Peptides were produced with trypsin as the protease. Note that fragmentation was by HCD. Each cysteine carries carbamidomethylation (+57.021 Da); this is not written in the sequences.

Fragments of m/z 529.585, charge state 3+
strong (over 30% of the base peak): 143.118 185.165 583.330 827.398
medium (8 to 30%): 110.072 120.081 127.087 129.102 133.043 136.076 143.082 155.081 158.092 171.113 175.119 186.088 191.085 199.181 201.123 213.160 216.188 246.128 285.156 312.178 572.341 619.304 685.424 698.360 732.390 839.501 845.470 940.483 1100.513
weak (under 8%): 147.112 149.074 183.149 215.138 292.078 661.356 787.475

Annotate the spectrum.
175.119 (y(1) +R), 312.178 (y(2) +H), 583.330 (y(5) +GTI), 698.360 (y(6) +D), 827.398 (y(7) +E), 940.483 (y(8) +L), 1100.513 (y(9) +C), 171.113 (b(2) +GI), 285.156 (b(3) +N), 158.092 (y(1)-NH3), 143.118 (a(2)), 186.088 (internal-NA), 215.138 (internal-TI), 292.078 (internal-MC), 110.072 (imm H), 133.043 (imm C(cam))

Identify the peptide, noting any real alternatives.
GINAMCLEDGTIHR, confident

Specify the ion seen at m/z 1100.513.
The signal at m/z 1100.513 corresponds to y(9), namely the last 9 residues (CLEDGTIHR), charge 1+.

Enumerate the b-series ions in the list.
b2 and b3.